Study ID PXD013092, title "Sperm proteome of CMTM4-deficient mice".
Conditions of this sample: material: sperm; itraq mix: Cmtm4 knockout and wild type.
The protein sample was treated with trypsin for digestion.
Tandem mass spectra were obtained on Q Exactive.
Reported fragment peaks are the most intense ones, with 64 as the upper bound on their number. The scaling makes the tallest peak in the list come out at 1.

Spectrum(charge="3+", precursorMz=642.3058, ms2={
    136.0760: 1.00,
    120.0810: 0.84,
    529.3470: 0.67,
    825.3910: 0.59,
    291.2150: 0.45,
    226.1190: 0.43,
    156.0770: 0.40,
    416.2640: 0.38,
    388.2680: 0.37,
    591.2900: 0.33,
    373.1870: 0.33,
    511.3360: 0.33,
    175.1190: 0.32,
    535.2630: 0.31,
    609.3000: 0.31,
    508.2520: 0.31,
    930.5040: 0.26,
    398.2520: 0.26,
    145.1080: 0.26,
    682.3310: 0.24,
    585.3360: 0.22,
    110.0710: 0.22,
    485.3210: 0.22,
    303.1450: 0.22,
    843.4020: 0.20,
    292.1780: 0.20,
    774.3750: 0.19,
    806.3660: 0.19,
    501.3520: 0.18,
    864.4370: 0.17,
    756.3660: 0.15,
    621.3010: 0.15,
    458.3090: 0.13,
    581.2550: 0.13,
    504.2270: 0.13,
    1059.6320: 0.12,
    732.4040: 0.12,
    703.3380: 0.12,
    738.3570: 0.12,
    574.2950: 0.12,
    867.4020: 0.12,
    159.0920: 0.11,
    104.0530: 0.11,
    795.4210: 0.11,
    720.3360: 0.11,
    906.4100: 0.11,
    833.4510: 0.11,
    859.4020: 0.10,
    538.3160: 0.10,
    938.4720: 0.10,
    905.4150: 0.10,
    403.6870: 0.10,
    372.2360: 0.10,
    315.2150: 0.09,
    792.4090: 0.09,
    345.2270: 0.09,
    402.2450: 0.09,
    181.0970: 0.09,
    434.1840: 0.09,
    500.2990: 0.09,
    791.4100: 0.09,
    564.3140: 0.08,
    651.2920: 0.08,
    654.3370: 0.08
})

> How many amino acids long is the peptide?
The peptide has 14 residues.

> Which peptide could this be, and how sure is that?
{"[+144.1021]-FSETFSLYPQFMFH": "near certain"}

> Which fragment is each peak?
{"y1": 156.0770, "y2": 303.1450, "y3": 434.1840, "y4": 581.2550, "y6": 806.3660, "y6^2": 403.6870, "b1": 292.1780, "b3": 508.2520, "b4": 609.3000, "b5": 756.3660, "b6": 843.4020, "b4-H2O": 591.2900, "b5-H2O": 738.3570, "b6-H2O": 825.3910, "b7-H2O": 938.4720, "int(PQF)": 373.1870, "int(PQFM)": 504.2270, "int(PQFMF)": 651.2920, "immonium M": 104.0530, "immonium H": 110.0710, "immonium F": 120.0810, "immonium Y": 136.0760, "whole tag": 145.1080}

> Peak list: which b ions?
b1, b3, b4, b5 and b6.